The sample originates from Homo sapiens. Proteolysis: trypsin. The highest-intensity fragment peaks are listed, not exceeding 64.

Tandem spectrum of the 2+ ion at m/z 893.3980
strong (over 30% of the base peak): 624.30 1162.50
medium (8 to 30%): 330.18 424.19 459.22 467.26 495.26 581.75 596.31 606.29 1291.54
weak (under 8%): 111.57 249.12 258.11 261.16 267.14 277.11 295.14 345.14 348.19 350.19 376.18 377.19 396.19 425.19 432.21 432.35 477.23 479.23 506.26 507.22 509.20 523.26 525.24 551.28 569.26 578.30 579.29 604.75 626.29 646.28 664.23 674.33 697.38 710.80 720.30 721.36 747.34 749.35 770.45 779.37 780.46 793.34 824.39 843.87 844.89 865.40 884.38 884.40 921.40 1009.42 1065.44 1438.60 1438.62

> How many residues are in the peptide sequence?
Its length is 17 residues.

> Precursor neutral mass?
Multiplying (m/z − 1.00728) by 2 gives a neutral mass of 1784.781 Da.

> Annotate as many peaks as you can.
mz,ion
261.16,y_2+
506.26,y_5+
749.35,y_7+
921.40,y_9+
1065.44,y_11+
1162.50,y_12+
581.75,y_12++
1291.54,y_13+
646.28,y_13++
1438.60,y_14+
793.34,y_15++
843.87,y_16++
348.19,b_3+
495.26,b_4+
624.30,b_5+
721.36,b_6+
865.40,b_8+
1438.62,b_14+
432.21,y_4-NH3+
710.80,y_14-H2O++
330.18,b_3-H2O+
606.29,b_5-H2O+
596.31,a_5+
884.40,parent-H2O++
295.14,internal FF
424.19,internal FFE
525.24,internal TFFE

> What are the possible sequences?
VTFFEPGSGDENGTSNK (confidence 99%)